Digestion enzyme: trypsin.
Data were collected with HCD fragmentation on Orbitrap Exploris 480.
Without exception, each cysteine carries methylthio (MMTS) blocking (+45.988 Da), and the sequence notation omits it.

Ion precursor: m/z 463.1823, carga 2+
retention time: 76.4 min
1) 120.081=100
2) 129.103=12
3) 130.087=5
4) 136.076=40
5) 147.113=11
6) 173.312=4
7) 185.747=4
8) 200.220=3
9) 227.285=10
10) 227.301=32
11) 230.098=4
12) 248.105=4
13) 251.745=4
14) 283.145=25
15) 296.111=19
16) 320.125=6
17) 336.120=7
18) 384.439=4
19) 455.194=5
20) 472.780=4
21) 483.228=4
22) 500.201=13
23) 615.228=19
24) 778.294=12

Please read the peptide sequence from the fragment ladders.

In neutral form, the 2+ precursor at m/z 463.1823 has a mass of 924.350 Da.

y series (read from the C-terminus; start 19.018, water plus a proton):
y1 147.113: +128.095 = K
y2 296.111: +148.998 = C(+45.99)
y4 500.201: +204.090 = maybe F + G; order not shown
y5 615.228: +115.027 = D
y6 778.294: +163.066 = Y
Delta (MH+ - last y): 147.06 = F

Partial sequence: FYD{204.090}CK.

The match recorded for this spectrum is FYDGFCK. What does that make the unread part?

GF accounts for the 204.090 gap (calc. 204.090).
Whole peptide: calculated 924.351 Da, measured 924.350.

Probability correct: 0.99
What each peak is: y_1+ 147.113, y_2+ 296.111, y_4+ 500.201, y_5+ 615.228, y_6+ 778.294, y_1-H2O+ 129.103, y_1-NH3+ 130.087, a_2+ 283.145, DGF internal 320.125, YDG internal 336.120, immonium F 120.081, immonium Y 136.076